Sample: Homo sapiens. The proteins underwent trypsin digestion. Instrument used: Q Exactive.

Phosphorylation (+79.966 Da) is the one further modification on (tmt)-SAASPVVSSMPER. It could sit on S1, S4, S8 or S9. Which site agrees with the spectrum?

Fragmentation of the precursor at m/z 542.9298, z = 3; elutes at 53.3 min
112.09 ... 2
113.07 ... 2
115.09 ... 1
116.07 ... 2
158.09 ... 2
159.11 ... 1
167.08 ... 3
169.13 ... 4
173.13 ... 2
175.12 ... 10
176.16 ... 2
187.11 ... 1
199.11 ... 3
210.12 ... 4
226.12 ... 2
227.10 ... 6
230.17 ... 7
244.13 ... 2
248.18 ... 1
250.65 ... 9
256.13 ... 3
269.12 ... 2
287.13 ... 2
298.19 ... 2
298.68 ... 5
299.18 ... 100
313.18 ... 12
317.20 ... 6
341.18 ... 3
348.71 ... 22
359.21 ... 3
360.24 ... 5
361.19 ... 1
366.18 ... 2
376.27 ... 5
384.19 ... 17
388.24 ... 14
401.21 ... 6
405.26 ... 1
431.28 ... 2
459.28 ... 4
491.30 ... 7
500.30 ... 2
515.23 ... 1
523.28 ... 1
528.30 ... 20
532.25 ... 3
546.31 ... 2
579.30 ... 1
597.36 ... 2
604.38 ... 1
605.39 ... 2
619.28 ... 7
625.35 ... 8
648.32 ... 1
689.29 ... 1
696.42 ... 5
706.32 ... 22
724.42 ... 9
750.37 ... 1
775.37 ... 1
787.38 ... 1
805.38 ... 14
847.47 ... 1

A modification at S4 accounts for b1 at 317.20, b2 at 388.24 and b3 at 459.28, whereas one at S1 does not. For y6 at 706.32 and y7 at 805.38, S4 gives a match and placement on S8 gives none. It is S4, and not S9, that fits y5 at 619.28, y6 at 706.32 and y7 at 805.38. The modification lies on S4, hence (tmt)-SAAS(ph)PVVSSMPER.

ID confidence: 99%
Assigned peaks:
* 706.32 = y6
* 528.30 = b4-H3PO4
* 384.19 = y3-NH3
* 388.24 = b2
* 805.38 = y7
* 175.12 = y1
* 724.42 = b6-H3PO4
* 625.35 = b5-H3PO4
* 619.28 = y5
* 230.17 = cleaved tag
* 401.21 = y3
* 317.20 = b1
* 360.24 = a2
* 459.28 = b3
* 532.25 = y4
* 431.28 = a3
* 158.09 = y1-NH3
* 287.13 = y2-NH3
* 112.09 = Imm-R-NH3
* 689.29 = y6-NH3
* 787.38 = y7-H2O
* 515.23 = y4-NH3